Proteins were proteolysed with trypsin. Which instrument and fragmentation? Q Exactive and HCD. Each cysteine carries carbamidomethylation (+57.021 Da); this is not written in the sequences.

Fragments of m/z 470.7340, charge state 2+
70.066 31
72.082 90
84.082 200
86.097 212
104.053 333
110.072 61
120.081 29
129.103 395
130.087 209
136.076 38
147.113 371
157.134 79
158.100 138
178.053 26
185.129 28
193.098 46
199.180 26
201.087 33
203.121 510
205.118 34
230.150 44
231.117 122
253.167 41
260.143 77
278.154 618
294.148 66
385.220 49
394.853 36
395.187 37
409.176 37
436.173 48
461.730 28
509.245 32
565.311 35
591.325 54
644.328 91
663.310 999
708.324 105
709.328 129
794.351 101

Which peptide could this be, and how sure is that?
IRDYDMK
Confidence in the match: 90%

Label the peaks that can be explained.
147.113 y1 | 278.154 y2 | 385.220 b3 | 663.310 b5 | 794.351 b6 | 129.103 y1-H2O | 130.087 y1-NH3 | 260.143 y2-H2O | 253.167 b2-NH3 | 461.730 p-H2O^2 | 84.082 immonium K-NH3 | 86.097 immonium L/I | 104.053 immonium M | 136.076 immonium Y

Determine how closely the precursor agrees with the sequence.
That is an error of +5.4 ppm, since the calculated m/z is 470.7315.

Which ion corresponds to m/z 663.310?
The identity of the m/z 663.310 peak is b5: the first 5 residues (IRDYD), charge 1+.

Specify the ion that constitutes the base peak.
Ion b5 is the peak at m/z 663.310: the first 5 residues (IRDYD), charge 1+.